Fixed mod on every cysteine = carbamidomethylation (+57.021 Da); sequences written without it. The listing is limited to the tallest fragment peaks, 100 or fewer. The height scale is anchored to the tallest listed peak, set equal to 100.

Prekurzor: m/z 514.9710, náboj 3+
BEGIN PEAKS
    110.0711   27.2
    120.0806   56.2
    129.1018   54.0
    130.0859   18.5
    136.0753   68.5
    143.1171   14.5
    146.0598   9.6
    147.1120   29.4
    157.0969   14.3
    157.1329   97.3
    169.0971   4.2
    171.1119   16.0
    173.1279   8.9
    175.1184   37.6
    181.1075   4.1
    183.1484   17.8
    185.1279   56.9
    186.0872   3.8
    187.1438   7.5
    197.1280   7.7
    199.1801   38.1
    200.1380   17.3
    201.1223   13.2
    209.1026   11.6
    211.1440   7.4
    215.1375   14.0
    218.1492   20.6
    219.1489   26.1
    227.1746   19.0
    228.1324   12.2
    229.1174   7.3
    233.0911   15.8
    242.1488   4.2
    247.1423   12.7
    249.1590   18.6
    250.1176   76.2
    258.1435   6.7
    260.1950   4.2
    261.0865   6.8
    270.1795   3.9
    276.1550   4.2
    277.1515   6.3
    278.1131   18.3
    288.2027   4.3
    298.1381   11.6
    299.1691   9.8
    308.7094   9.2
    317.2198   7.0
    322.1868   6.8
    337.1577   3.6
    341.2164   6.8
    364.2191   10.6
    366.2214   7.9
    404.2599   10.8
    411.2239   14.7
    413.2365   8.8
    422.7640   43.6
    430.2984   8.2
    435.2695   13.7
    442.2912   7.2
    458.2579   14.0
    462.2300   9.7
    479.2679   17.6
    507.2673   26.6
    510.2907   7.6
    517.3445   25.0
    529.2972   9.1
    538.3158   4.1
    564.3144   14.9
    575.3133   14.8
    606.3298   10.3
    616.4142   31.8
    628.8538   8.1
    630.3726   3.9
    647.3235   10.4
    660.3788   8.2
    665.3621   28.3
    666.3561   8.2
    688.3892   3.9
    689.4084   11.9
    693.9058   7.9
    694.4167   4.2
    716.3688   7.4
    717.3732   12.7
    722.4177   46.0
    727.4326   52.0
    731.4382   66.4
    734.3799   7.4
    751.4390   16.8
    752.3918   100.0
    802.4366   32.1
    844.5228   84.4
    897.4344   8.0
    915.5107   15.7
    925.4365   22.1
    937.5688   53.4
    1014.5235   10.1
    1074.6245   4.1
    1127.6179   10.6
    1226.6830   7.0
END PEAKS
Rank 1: VGLQAHPIPAELVAK (secure, 99%)
PTMs: none
Chemical formula: C71H119N19O19
Monoisotopic mass: 1541.8930 Da
Mass error: -1.2 ppm
Bonds covered: 11 of 14
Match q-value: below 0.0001
Precursor neutral mass: 1541.891 Da
Order taken from the database: Q4-A5, P7-I8, A10-E11
Identified fragments: imm. H = 110.0711 | a2 = 129.1018 | y1-NH3 = 130.0859 | y1 = 147.1120 | b2 = 157.0969 | y2-H2O = 200.1380 | y2-NH3 = 201.1223 | y2 = 218.1492 | b3 = 270.1795 | int PAE = 298.1381 | int GLQ = 299.1691 | y3 = 317.2198 | int QAH = 337.1577 | y7++ = 364.2191 | int IPAE = 411.2239 | y4 = 430.2984 | int PAELV = 510.2907 | y10-NH3++ = 529.2972 | b6 = 606.3298 | y12-NH3++ = 628.8538 | y6 = 630.3726 | y13++ = 693.9058 | y14++ = 722.4177 | y7 = 727.4326 | y9 = 937.5688 | y10 = 1074.6245 | b12 = 1226.6830
Probably mixed in: AIIDVLTKR, charge 2, m/z 514.83; its peaks: y1 = 175.1184 | b2 = 185.1279 | y3 = 404.2599 | b4 = 413.2365 | y4 = 517.3445 | y5 = 616.4142 | y6 = 731.4382 | y7 = 844.5228

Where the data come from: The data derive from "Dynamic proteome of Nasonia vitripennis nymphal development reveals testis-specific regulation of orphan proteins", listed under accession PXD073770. This sample is of Nasonia vitripennis origin. Peptides were generated by digestion with trypsin. Source instrument: Q Exactive HF.